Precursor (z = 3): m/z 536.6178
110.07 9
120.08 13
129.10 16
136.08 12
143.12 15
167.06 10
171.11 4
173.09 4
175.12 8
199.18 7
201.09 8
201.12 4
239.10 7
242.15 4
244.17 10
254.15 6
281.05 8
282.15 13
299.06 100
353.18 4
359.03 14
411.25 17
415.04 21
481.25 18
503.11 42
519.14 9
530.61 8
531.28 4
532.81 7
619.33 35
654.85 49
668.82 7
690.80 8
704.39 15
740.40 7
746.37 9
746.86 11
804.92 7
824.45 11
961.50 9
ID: EAVAYLHENGIVHR (confidence 0.99)
Molecular formula: C71H110N22O21
Calculated mass: 1606.8216 Da
Precursor error: +6.2 ppm
Explained intensity: 39%
Backbone bonds with an ion: 7 of 13
From protein: Calcium/calmodulin-dependent protein kinase type IV (CAMK4, Q16566)
Residues: 150-163
Organism: Homo sapiens
Annotated peaks:
m/z 175.12: y1
m/z 411.25: y3
m/z 824.45: y7
m/z 961.50: y8
m/z 481.25: y8^2
m/z 619.33: y10^2
m/z 654.85: y11^2
m/z 704.39: y12^2
m/z 201.09: b2
m/z 282.15: b3-18
m/z 353.18: b4-18
m/z 173.09: a2
m/z 530.61: precursor-18^3
m/z 242.15: int. AVA
m/z 110.07: imm H
m/z 136.08: imm Y

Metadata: The sample derives from Homo sapiens. Fragment ions were generated by HCD.